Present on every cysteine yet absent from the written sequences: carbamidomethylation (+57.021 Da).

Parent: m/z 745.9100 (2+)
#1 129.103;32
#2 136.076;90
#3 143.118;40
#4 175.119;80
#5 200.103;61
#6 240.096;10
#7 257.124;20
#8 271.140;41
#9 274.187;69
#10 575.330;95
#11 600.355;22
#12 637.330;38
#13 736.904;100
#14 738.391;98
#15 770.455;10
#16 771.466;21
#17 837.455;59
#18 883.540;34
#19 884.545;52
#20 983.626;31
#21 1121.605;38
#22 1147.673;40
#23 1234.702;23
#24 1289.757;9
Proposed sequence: QQLGNLVYPGFVR
Confidence: near certain
Other contenders: none close
Modifications: none
Chemical formula: C69H107N19O18
Theoretical neutral mass: 1489.8041 Da
Precursor error: +0.9 ppm
Cleavages seen: 7 of 12
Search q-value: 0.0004
Species: Pseudomonas putida
Observed mass: 1489.805 Da
Identified fragments:
#1 129.103;32 "?"
#2 136.076;90 "Imm-Y"
#3 143.118;40 "?"
#4 175.119;80 "y1"
#5 200.103;61 "?"
#6 240.096;10 "b2-NH3"
#7 257.124;20 "b2"
#8 271.140;41 "?"
#9 274.187;69 "y2"
#10 575.330;95 "y5"
#11 600.355;22 "?"
#12 637.330;38 "b6-NH3"
#13 736.904;100 "parent-H2O^2"
#14 738.391;98 "y6"
#15 770.455;10 "?"
#16 771.466;21 "?"
#17 837.455;59 "y7"
#18 883.540;34 "?"
#19 884.545;52 "?"
#20 983.626;31 "?"
#21 1121.605;38 "y10"
#22 1147.673;40 "?"
#23 1234.702;23 "y11"
#24 1289.757;9 "?"

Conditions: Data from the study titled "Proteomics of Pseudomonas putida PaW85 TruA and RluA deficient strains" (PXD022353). The origin of the sample is Pseudomonas putida KT2440. Experimental condition: strain: PaW85 (KT2440 isogenic); material: whole cells; genotype: truA deletion; medium: M9 glucose + casamino acids; time: mid-log phase. Digestion of the proteins employed trypsin. Source instrument: LTQ Orbitrap XL.